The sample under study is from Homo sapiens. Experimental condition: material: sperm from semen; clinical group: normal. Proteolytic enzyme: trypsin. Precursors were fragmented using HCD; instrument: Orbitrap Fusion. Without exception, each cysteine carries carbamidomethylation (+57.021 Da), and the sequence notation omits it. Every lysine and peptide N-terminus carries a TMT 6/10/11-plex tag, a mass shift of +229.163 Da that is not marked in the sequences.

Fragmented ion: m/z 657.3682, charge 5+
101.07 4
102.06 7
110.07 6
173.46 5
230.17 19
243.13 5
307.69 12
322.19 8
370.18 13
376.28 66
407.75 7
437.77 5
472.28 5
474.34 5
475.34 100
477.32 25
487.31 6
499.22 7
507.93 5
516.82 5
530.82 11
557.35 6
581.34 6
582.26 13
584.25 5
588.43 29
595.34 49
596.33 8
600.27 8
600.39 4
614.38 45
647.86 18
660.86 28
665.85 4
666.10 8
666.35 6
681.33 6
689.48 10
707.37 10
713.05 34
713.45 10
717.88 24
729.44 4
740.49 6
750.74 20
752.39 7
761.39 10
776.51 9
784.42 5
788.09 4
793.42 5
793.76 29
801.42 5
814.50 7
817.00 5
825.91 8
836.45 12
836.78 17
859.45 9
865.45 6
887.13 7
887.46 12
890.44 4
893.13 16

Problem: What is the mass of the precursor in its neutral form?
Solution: From (m/z − 1.00728) × 5 we get 3281.805 Da.

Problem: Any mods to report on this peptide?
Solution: Negative.

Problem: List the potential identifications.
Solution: AKESWEMNSEEKLEQSTIVK (confidence 99%)

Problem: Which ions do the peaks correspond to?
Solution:
376.28  y1+
475.34  y2+
588.43  y3+
689.48  y4+
776.51  y5+
817.00  y10++
437.77  b4++
530.82  b5++
595.34  b6++
660.86  b7++
717.88  b8++
761.39  b9++
825.91  b10++
890.44  b11++
713.05  b12+++
750.74  b13+++
793.76  b14+++
865.45  b16+++
752.39  b9-H2O++
243.13  int. LE
487.31  int. KE
600.39  int. EKL
729.44  int. EEKL
101.07  imm. Q
102.06  imm. E
230.17  cleaved tag

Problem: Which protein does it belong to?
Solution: Peptidyl-prolyl cis-trans isomerase FKBP4 (FKBP4, Q02790), residues 255 to 274.

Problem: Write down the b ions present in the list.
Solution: b4, b5, b6, b7, b8, b9, b10, b11, b12, b13, b14 and b16.

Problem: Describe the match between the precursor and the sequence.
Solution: The expected m/z is 657.3671, making the error +1.7 ppm.

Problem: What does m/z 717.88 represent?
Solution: Ion b8++ is the peak at m/z 717.88: the first 8 residues (AKESWEMN), charge 2+.